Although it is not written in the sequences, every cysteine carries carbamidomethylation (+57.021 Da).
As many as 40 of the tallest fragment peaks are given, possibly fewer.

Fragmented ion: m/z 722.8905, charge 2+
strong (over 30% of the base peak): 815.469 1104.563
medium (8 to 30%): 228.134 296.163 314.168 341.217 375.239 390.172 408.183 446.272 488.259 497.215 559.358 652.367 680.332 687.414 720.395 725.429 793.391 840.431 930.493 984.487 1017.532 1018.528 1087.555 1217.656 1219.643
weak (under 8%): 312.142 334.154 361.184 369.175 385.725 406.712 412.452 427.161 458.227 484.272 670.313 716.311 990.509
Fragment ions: b2 at 228.134, b3 at 341.217, y3 at 375.239, y4 at 446.272, y5 at 559.358, y6 at 687.414, y7 at 815.469, y8 at 930.493, y9 at 1017.532, y9 13C at 1018.528, y10-NH3 at 1087.555, y10 at 1104.563, y11 at 1217.656
Match: NLLSSDQQLAVTR
How sure: confident
Mods: none
Elemental formula: C60H105N19O22
Theoretical neutral mass: 1443.7682 Da
Share of listed intensity explained: 53%
Observed mass: 1443.766 Da
Order taken from the database: N1-L2, V11-R13

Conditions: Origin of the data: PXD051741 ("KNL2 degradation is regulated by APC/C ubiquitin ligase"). Material from Arabidopsis thaliana was analysed. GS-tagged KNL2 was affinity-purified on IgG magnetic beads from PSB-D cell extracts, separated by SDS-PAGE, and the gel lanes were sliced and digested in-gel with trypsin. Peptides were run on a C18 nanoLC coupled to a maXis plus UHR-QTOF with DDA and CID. Sample details: extract: IgG bead affinity purification, in-gel tryptic digest. Enzyme used for proteolysis: trypsin. Instrument of acquisition: maXis.